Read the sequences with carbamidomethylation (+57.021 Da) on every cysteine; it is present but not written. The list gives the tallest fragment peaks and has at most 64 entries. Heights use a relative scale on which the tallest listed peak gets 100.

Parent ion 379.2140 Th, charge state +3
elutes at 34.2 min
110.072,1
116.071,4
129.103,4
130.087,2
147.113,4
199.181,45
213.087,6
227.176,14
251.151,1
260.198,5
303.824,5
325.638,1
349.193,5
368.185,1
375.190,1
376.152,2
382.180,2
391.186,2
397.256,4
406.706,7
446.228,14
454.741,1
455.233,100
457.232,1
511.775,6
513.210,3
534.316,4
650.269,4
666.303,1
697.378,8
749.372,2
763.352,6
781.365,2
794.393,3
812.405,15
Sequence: ILPN[Deamidated]YHHLK - secure
Modifications: deamidation on N4
Molecular formula: C54H82N14O13
Error: +1.4 ppm
Bond coverage: 8 of 8
Protein match: Dynactin subunit 6 (DCTN6, O00399)
Residues: 170-178
Species: Homo sapiens
Observed mass: 1134.620 Da
Order not fixed by the main ion series: none
Peak identities: 110.072 [immonium H], 129.103 [y1-H2O], 130.087 [y1-NH3], 147.113 [y1], 199.181 [a2], 213.087 [int. PN[Deamidated]], 227.176 [b2], 251.151 [int. HL], 260.198 [y2], 303.824 [y7+++], 349.193 [y5++], 376.152 [int. PN[Deamidated]Y], 397.256 [y3], 406.706 [y6++], 455.233 [y7++], 511.775 [y8++], 513.210 [int. PN[Deamidated]YH], 534.316 [y4], 650.269 [int. PN[Deamidated]YHH], 697.378 [y5], 763.352 [int. PN[Deamidated]YHHL], 812.405 [y6]

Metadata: Organism of origin: Homo sapiens. The proteins were cleaved with trypsin. The fragments were produced by HCD.